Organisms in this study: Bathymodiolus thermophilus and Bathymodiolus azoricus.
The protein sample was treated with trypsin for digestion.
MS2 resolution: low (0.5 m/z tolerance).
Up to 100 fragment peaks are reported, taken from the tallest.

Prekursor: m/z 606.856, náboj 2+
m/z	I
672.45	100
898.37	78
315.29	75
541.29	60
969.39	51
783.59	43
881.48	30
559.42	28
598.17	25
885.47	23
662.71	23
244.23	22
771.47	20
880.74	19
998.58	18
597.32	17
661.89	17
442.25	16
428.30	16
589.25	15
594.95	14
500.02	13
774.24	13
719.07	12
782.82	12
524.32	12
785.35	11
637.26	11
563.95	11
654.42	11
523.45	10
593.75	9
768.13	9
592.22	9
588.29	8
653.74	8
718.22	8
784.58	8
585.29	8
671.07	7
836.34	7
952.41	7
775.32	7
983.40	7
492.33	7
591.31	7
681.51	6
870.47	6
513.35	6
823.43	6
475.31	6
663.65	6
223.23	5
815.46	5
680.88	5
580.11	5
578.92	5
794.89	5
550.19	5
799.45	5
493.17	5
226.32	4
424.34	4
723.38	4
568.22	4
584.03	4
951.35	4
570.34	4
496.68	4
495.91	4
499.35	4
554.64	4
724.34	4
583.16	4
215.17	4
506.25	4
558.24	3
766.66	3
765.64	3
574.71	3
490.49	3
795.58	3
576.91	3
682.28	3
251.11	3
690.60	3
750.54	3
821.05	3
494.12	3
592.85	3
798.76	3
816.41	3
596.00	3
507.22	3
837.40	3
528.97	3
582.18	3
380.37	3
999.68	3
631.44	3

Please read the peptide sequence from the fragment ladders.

Precursor (2+) at m/z 606.856: neutral mass 1211.697 Da.

The y ions, taken from the C-terminus, build up from water plus a proton (19.018):
y2 244.23: +225.21 = a gap that may be K/Q + P (this step gives no order)
y3 315.29: +71.06 = A
y4 428.30: +113.01 = L/I
y5 559.42: +131.12 = M
y6 672.45: +113.03 = L/I
y7 771.47: +99.02 = V
y8 885.47: +114.00 = N
y9 998.58: +113.11 = L/I
Gap between the last y ion and the whole peptide (MH+): 214.12 = a gap that may be D + V, or L/I + T (this step gives no order)

b ladder from the N-terminus, baseline proton = 1.007:
b2 215.17: +214.16 = a gap that may be D + V, or L/I + T (this step gives no order)
b4 442.25: +227.08 = a gap that may be A + R, or K/Q + V, or L/I + N (this step gives no order)
b5 541.29: +99.04 = V
b6 654.42: +113.13 = L/I
b7 785.35: +130.93 = M
b8 898.37: +113.02 = L/I
The gap from the last b ion to the whole peptide (MH+, less water) is 296.32, which corresponds to residues not identified by this step

So far the sequence reads [gap 214.16]LNVLMLA[gap 225.21], with masses in place of the unread parts. Each L may be isoleucine.

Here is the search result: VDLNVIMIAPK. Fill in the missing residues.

214.16 Da is VD, whose residues add up to 214.095.
225.21 Da is PK, whose residues add up to 225.148.
Peptide mass: 1211.695 Da (calculated).

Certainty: near certain, 99%
Ions assigned:
* 215.17 = b(2)
* 244.23 = y(2)
* 315.29 = y(3)
* 428.30 = y(4)
* 442.25 = b(4)
* 500.02 = y(9)(2+)
* 513.35 = a(5)
* 524.32 = b(5)-NH3
* 541.29 = b(5)
* 559.42 = y(5)
* 654.42 = b(6)
* 672.45 = y(6)
* 771.47 = y(7)
* 785.35 = b(7)
* 881.48 = b(8)-NH3
* 885.47 = y(8)
* 898.37 = b(8)
* 998.58 = y(9)
* 999.68 = y(9)+i